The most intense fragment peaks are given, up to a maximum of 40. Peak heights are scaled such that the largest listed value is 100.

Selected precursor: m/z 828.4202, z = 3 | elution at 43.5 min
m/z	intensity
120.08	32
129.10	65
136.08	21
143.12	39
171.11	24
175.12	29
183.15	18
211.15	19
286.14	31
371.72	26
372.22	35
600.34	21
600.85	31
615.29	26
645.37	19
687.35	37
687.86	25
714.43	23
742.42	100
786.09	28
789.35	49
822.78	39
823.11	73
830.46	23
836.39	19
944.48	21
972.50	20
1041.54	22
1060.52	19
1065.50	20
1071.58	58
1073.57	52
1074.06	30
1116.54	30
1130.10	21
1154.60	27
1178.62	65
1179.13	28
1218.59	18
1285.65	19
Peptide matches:
1. GLDVLLEHFELTGDDSPSGNVIR (prob. 0.90)
Calculated mass: 2482.2340 Da
Cleavages seen: 7 of 22
Neutral mass: 2482.239 Da
Marked peaks: y1 at 175.12 | y6 at 645.37 | y7 at 742.42 | y7²⁺ at 371.72 | y9 at 944.48 | y11 at 1116.54 | b2 at 171.11 | b3 at 286.14 | a2 at 143.12 | immonium F at 120.08

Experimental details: Sample conditions: material: cells; genotype: wild type; treatment: electron donor: methanol; dose: 20 mM; medium: sulfate basal medium with cobalt and vitamin B12; time: mid-exponential phase. For digestion, trypsin was used. Spectra were acquired by HCD fragmentation; the instrument was Orbitrap Exploris 480.